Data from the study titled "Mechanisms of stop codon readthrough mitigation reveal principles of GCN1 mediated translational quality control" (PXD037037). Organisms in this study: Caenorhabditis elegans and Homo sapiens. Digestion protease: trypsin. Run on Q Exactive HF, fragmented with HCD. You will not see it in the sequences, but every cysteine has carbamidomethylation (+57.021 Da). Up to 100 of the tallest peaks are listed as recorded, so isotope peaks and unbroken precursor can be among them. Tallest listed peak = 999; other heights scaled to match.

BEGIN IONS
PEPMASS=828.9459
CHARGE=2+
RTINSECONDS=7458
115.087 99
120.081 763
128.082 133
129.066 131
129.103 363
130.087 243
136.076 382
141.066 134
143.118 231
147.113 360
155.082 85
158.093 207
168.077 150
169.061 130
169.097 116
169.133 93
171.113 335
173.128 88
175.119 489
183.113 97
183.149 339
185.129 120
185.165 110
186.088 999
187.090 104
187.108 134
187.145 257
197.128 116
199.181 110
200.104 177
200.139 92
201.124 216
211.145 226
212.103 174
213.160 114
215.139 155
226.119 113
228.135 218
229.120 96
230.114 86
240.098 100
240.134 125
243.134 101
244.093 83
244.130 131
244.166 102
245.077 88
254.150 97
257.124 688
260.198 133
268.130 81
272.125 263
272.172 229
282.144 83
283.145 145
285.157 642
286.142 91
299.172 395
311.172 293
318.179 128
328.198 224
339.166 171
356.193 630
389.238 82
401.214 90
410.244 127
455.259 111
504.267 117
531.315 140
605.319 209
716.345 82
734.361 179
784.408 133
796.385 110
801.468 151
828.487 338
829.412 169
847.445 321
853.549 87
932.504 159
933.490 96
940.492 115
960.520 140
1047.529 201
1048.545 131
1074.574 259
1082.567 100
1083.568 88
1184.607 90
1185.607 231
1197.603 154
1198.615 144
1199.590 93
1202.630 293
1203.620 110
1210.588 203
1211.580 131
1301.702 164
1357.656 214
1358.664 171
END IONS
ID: VANAVQNILETDEIK
Estimated confidence: almost certain, 99%
Formula: C71H121N19O26 | Bonds covered: 13 of 14 | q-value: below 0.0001 | Protein: snRNA-activating protein complex subunit 3 (CELE_K04B12.2, O45656) | Protein positions: 64-78 | Species: Caenorhabditis elegans | Measured neutral mass: 1655.877 Da
Peak identities: {"129.103": "y1-H2O", "130.087": "y1-NH3", "143.118": "a2", "147.113": "y1", "171.113": "b2", "257.124": "int(ANA)", "260.198": "y2", "268.130": "b3-NH3", "285.157": "b3", "299.172": "int(AVQ)", "328.198": "a4", "339.166": "b4-NH3", "356.193": "b4", "389.238": "y3", "455.259": "b5", "504.267": "y4", "605.319": "y5", "716.345": "y6-H2O", "734.361": "y6", "847.445": "y7", "960.520": "y8", "1074.574": "y9", "1184.607": "y10-H2O", "1185.607": "y10-NH3", "1202.630": "y10", "1301.702": "y11"}